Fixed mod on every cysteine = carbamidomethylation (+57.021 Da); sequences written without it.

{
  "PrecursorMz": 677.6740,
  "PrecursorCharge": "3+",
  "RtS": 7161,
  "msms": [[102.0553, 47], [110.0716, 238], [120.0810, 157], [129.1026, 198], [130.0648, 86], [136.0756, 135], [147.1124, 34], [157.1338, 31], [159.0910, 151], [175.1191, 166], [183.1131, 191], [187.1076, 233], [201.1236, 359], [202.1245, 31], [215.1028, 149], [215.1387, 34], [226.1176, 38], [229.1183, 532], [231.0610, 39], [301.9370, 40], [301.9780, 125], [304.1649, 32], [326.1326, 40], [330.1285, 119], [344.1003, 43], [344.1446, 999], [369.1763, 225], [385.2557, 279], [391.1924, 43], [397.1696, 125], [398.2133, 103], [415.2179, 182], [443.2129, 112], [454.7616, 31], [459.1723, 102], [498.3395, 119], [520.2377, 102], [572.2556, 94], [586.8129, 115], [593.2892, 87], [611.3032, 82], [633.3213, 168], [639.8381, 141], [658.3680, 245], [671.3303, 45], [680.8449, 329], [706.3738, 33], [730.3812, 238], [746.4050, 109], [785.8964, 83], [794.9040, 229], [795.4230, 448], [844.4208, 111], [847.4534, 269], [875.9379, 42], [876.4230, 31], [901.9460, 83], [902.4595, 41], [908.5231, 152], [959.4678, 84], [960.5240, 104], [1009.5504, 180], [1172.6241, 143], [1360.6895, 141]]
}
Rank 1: LDDVEVGMYTLHCLPLR
Posterior probability: 0.99
Chemical formula: C89H143N23O27S2 | Theoretical neutral mass: 2029.9965 Da | Bond coverage: 14 of 16 | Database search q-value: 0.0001 | Neutral mass: 2030.000 Da
Assignments: b3 = 344.14, b2 = 229.12, y6 = 795.42, a2 = 201.12, y11^2+ = 680.84, y3 = 385.26, y5 = 658.37, H immonium = 110.07, y12^2+ = 730.38, internal-DV-CO = 187.11, y13^2+ = 794.90, a4 = 415.22, y8 = 1009.55, y1 = 175.12, y7 = 908.52, internal-DV = 215.10, y9 = 1172.62, y11 = 1360.69, Y immonium = 136.08, internal-DDV = 330.13, y4 = 498.34, y9^2+ = 586.81, b4 = 443.21, y14^2+ = 844.42, y6^2+ = 398.21, internal-DDVE = 459.17, b5 = 572.26, y16^2+ = 959.47, y13-H2O^2+ = 785.90, y15^2+ = 901.95, E immonium = 102.06, b6 = 671.33, b3-H2O = 326.13, internal-DD = 231.06, internal-TL = 215.14, a2 isotope = 202.12, y7^2+ = 454.76

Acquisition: The sample is from Arabidopsis thaliana. Sample conditions: strain: Columbia-0; genotype: wild type. The peptides come from proteins digested with trypsin. Measured on Q Exactive HF (HCD).